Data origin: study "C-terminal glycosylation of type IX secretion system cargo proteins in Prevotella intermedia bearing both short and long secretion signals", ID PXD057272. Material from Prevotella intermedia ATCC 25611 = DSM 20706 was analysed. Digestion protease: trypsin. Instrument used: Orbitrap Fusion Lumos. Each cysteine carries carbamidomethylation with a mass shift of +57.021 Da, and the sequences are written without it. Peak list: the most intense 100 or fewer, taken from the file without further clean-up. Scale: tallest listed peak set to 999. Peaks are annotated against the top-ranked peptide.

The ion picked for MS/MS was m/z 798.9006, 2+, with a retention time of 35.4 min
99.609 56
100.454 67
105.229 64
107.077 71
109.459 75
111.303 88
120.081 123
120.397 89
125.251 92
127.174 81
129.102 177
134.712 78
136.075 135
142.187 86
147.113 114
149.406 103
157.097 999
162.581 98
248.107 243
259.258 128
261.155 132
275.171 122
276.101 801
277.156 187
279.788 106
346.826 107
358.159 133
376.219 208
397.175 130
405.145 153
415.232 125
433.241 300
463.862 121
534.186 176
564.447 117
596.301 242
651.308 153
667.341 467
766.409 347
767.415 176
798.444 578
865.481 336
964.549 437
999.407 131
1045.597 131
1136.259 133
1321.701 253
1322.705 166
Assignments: 129.10 y1-H2O, 136.08 imm(Y), 147.11 y1, 248.11 a2, 275.17 y2, 276.10 b2, 358.16 int(EEV), 376.22 y3, 405.15 b3, 415.23 y4-H2O, 433.24 y4, 534.19 b4, 596.30 y5, 667.34 y6, 766.41 y7, 767.42 y7 isotope, 865.48 y8, 964.55 y9, 1045.60 y10-H2O, 1321.70 y12, 1322.71 y12 isotope
Top candidate: (carb)-TMEEVVVVAYGTQK
Confidence in the match: medium
Precursor neutral mass: 1595.787 Da